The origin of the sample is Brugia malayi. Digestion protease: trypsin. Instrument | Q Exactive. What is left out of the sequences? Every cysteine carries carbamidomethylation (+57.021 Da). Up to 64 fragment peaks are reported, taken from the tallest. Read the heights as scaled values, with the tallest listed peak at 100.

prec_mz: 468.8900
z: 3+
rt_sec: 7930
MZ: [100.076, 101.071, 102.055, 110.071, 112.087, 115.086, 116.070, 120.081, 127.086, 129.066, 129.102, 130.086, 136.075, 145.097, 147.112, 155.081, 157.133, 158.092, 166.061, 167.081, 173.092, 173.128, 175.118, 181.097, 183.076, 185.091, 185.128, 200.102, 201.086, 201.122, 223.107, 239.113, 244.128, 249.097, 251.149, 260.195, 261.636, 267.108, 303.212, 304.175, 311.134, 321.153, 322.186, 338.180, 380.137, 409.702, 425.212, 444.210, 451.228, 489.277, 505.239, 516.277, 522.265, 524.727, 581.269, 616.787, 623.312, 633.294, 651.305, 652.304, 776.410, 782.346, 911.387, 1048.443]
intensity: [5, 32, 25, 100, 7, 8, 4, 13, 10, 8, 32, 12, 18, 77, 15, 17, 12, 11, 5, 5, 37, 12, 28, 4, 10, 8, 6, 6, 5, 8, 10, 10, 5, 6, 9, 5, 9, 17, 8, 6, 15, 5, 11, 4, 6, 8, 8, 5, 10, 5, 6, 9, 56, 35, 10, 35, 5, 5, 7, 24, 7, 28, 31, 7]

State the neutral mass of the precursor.
Evaluating 3 × (m/z − 1.00728) gives 1403.648 Da.

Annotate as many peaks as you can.
  102.055 imm E
  110.071 imm H
  112.087 imm R-NH3
  136.075 imm Y
  145.097 a2+
  155.081 b2-H2O+
  157.133 internal AI-CO
  158.092 y1-NH3+
  167.081 internal PS-H2O
  173.092 b2+
  175.118 y1+
  185.091 internal PS
  185.128 internal AI
  239.113 internal HE-CO
  244.128 b3+
  249.097 internal HE-H2O
  251.149 internal IH
  261.636 y4++
  267.108 internal HE
  321.153 y2-NH3+
  322.186 internal AIH
  338.180 y2+
  425.212 y3+
  451.228 internal AIHE
  505.239 y4-NH3+
  522.265 y4+
  524.727 y8++
  581.269 y9++
  616.787 y10++
  623.312 b6+
  633.294 y5-H2O+
  651.305 y5+
  652.304 y11++
  782.346 y6+
  911.387 y7+
  1048.443 y8+

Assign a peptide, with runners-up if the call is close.
TAAIHEMEPSYR (0.99)

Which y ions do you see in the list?
y1, y2, y3, y4, y5, y6, y7, y8, y9, y10 and y11.

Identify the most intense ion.
You are looking at imm H at m/z 110.071, which corresponds to the immonium ion of histidine.

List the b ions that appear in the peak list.
b2, b3 and b6.